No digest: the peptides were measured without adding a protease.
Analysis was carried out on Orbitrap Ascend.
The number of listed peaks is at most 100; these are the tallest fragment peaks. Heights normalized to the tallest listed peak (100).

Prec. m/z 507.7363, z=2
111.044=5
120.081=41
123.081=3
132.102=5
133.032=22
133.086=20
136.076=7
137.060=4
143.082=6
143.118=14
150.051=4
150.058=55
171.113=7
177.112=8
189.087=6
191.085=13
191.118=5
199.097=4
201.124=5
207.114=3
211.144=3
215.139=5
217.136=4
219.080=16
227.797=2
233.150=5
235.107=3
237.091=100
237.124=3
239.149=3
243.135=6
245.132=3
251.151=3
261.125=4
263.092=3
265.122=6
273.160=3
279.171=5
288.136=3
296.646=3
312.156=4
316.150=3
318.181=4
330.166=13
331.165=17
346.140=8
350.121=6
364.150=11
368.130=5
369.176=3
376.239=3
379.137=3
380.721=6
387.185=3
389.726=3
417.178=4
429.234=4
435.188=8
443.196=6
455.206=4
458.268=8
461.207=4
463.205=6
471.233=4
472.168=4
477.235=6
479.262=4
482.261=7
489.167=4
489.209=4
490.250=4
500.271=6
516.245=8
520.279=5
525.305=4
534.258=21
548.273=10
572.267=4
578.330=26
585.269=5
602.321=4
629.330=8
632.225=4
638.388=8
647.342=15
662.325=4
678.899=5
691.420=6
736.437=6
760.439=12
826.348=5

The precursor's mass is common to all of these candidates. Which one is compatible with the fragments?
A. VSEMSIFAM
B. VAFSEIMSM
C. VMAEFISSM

B, that is, VAFSEIMSM.

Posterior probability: 99%
Assignments: 120.081 is F immonium, 143.118 is a2, 150.058 is y1, 171.113 is b2, 207.114 is int FS-28, 215.139 is int EI-28, 217.136 is int IM-28, 219.080 is y2-18, 235.107 is int FS, 237.091 is y2, 243.135 is int EI, 245.132 is int IM, 312.156 is int SEI-18, 318.181 is b3, 330.166 is int SEI, 346.140 is int FSE-18, 350.121 is y3-18, 364.150 is int FSE, 368.130 is y3, 435.188 is int AFSE, 461.207 is int SEIM, 463.205 is y4-18, 477.235 is int FSEI, 516.245 is b5-18, 534.258 is b5, 629.330 is b6-18, 647.342 is b6, 826.348 is y7-18